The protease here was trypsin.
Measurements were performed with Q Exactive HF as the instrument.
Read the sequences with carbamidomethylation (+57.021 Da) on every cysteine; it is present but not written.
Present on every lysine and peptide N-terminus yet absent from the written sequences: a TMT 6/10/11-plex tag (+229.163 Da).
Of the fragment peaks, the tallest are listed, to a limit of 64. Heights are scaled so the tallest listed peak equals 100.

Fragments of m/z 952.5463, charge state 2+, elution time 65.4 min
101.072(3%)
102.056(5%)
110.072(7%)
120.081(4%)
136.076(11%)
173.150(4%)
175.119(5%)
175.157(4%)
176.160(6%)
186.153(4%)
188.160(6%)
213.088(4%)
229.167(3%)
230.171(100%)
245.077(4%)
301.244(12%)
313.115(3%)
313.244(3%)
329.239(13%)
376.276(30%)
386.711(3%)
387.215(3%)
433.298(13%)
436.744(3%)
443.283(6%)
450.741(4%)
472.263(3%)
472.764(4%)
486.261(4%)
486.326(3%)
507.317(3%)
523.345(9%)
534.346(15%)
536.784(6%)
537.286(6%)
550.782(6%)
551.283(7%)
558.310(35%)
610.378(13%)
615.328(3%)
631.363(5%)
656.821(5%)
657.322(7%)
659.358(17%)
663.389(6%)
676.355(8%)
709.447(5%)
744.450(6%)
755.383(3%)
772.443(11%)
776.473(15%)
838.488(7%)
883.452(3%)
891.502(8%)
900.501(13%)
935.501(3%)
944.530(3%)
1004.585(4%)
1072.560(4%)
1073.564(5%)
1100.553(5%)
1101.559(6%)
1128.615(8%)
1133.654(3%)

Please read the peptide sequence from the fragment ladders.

With a charge of 2+, the precursor at m/z 952.5463 amounts to 1903.078 Da as a neutral molecule.

y ladder, read from the C-terminal end, beginning with water plus a proton (19.018):
y1 376.276: +357.258 = K(+229.16)
y2 433.298: +57.022 = G
y3 534.346: +101.048 = T
y4 663.389: +129.043 = E
y5 776.473: +113.084 = L/I
y6 891.502: +115.029 = D
y7 1004.585: +113.083 = L/I
MH+ minus the last y ion: 899.50 = an unresolved gap

The b ladder begins at 1.007 (a proton) and is read from the N-terminus:
b1 329.239: +328.232 = V with the terminal +229.16
b2 443.283: +114.044 = N
b3 558.310: +115.027 = D
b4 659.358: +101.048 = T
b5 772.443: +113.085 = L/I
b6 900.501: +128.058 = Q
b8 1128.615: +228.114 = a gap that fits D + L/I, or E + V (order open)

Peptide match VNDTIQIDLETGK; calc. mass 1903.067 Da. Telling L from I takes more than these masses.

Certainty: 0.99
Labelled peaks: 230.171 tag ion, 558.310 b3, 376.276 y1, 659.358 b4, 776.473 y5, 534.346 y3, 900.501 b6, 329.239 b1, 433.298 y2, 301.244 a1, 772.443 b5, 891.502 y6, 1128.615 b8, 663.389 y4, 443.283 b2, 744.450 a5, 102.056 immonium E, 631.363 a4, 1004.585 y7, 101.072 immonium Q